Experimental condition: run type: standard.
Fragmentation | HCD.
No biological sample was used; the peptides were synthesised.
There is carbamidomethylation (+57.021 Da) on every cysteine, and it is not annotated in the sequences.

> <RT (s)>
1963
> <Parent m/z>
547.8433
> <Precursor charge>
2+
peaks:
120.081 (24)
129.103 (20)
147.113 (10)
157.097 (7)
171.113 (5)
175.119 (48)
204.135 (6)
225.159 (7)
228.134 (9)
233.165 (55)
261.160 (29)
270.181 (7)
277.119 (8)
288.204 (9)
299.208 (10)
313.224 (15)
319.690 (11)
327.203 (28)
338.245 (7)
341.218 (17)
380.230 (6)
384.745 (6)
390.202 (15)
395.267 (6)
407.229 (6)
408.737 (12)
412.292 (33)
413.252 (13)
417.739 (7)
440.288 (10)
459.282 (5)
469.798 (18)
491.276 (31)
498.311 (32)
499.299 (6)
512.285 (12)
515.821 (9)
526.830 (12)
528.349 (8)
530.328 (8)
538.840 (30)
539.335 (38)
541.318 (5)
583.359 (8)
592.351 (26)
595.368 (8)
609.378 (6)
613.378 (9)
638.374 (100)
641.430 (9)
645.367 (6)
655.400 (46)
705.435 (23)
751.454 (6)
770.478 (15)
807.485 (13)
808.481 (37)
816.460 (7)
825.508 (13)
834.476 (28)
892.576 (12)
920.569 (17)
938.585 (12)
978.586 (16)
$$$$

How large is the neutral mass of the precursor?
Result 1093.672 Da; calc: (m/z − 1.00728) × 2.

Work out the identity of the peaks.
129.103 (a2), 157.097 (b2), 171.113 (internal-GL), 175.119 (y1), 228.134 (internal-GLG), 270.181 (b3), 288.204 (y2), 299.208 (a4), 319.690 (y5-17^2), 327.203 (b4), 341.218 (internal-GLGL), 384.745 (y6^2), 412.292 (a5), 413.252 (y7^2), 440.288 (b5), 469.798 (y8^2), 498.311 (y9^2), 538.840 (precursor-18^2), 539.335 (precursor-17^2), 541.318 (y4-17), 638.374 (y5-17), 655.400 (y5), 751.454 (y6-17), 807.485 (b8), 808.481 (y7-17), 825.508 (y7), 892.576 (a9), 920.569 (b9), 938.585 (y8), 978.586 (y9-17)

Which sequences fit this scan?
#1 VGLGLPNRLR [firm]

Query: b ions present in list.
b2, b3, b4, b5, b8 and b9.

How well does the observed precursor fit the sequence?
m/z calculated: 547.8433. Resulting error: 0.0 ppm.

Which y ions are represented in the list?
y1, y2, y5, y6, y7, y8 and y9.